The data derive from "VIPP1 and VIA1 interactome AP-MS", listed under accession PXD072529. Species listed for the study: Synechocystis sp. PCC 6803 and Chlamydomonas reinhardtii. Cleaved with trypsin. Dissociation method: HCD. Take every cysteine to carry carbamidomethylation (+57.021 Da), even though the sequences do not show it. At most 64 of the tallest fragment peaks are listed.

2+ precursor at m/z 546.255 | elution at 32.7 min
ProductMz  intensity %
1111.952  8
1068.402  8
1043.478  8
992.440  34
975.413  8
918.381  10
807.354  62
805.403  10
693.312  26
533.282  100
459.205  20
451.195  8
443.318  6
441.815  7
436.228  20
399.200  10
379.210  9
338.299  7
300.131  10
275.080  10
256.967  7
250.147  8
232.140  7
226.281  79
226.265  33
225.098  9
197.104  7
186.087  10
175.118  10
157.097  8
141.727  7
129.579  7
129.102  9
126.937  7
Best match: VGQNCPGFGR (99%)
Modifications: only the fixed ones | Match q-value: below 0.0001 | Species: Chlamydomonas reinhardtii | Precursor neutral mass: 1090.495 Da | Stretches of unproven order: none
Annotated peaks: 175.118 is y1+ | 232.140 is y2+ | 379.210 is y3+ | 436.228 is y4+ | 533.282 is y5+ | 693.312 is y6+ | 807.354 is y7+ | 992.440 is y9+ | 157.097 is b2+ | 399.200 is b4+ | 918.381 is y8-NH3+ | 975.413 is y9-NH3+ | 129.102 is a2+ | 186.087 is int(GQ) | 275.080 is int(NC) | 300.131 is int(GQN)